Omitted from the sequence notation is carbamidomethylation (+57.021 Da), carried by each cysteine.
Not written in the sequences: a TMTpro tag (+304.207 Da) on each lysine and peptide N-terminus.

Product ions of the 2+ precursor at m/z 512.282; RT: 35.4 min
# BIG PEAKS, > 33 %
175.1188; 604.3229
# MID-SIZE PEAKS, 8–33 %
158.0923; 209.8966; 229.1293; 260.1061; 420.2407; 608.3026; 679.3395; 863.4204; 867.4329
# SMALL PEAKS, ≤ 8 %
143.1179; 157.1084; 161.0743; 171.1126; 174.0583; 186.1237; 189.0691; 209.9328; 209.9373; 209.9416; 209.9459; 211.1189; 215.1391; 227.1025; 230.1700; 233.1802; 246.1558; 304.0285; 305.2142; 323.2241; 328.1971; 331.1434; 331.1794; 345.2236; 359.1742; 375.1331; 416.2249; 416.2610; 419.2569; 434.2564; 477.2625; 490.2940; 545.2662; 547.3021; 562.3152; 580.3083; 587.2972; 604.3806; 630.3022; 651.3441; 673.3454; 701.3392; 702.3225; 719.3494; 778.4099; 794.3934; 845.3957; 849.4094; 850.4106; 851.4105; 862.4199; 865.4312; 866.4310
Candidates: {"N(+0.98)GMAVAR": "99%"}
Molecular formula: C36[13C]7H75N11[15N]2O13S; Matched intensity: 66%; Cleavages seen: 6 of 6; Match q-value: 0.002; Source protein: Cystathionine gamma-lyase (Cth, P18757); Protein positions: 271-277; Order not shown by the fragments: none
Annotation:
y1 175.1188
y2 246.1558
y3 345.2236
y4 416.2610
y5 547.3021
y6 604.3229
b1 420.2407
b2 477.2625
b3 608.3026
b4 679.3395
b5 778.4099
y1-H2O 157.1084
y1-NH3 158.0923
y2-NH3 229.1293
y3-NH3 328.1971
y6-NH3 587.2972
a3 580.3083
a4 651.3441
AV-CO internal 143.1179
GM-CO internal 161.0743
AV internal 171.1126
GM internal 189.0691
GMA internal 260.1061
GMAV internal 359.1742
cleaved tag 305.2142

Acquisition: The specimen is from Rattus norvegicus. The sample: strain: Wistar (RjHan:WI), male; material: liver; fraction: 2. Proteins were subjected to digestion with trypsin. Run on Q Exactive HF, fragmented with HCD.